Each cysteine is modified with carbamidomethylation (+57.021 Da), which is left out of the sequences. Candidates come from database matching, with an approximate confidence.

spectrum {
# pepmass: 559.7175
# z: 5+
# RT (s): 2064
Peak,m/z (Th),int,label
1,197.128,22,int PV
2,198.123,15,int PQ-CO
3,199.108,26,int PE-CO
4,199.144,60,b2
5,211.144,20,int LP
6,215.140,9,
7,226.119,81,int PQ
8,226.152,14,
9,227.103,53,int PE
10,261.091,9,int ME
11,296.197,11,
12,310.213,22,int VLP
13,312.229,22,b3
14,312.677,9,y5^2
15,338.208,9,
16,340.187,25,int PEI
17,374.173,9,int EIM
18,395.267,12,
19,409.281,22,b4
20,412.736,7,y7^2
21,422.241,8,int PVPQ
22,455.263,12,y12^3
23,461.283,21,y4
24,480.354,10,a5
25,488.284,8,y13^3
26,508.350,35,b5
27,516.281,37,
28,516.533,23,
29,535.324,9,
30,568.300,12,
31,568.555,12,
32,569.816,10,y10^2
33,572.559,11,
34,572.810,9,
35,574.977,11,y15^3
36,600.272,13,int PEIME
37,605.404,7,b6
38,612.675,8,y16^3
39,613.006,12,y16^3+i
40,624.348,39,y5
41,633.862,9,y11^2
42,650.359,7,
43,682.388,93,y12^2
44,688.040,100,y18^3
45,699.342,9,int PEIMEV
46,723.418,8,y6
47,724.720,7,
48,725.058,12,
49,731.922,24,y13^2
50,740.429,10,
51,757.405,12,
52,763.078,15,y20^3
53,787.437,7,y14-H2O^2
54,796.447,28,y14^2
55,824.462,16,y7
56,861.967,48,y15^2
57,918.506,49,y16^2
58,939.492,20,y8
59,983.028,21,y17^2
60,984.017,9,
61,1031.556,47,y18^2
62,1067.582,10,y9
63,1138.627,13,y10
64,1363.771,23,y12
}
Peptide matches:
1. VVLPVPQPEIMEVPKAKDTVYTKGR: firm, 99%
PTMs: none
Precursor error: +1.7 ppm
Share of listed intensity explained: 84%
Protein's organism: Homo sapiens
Observed mass: 2793.551 Da

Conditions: Sample source (organism): Homo sapiens. Recorded for this sample: material: breast milk. Ions fragmented via HCD.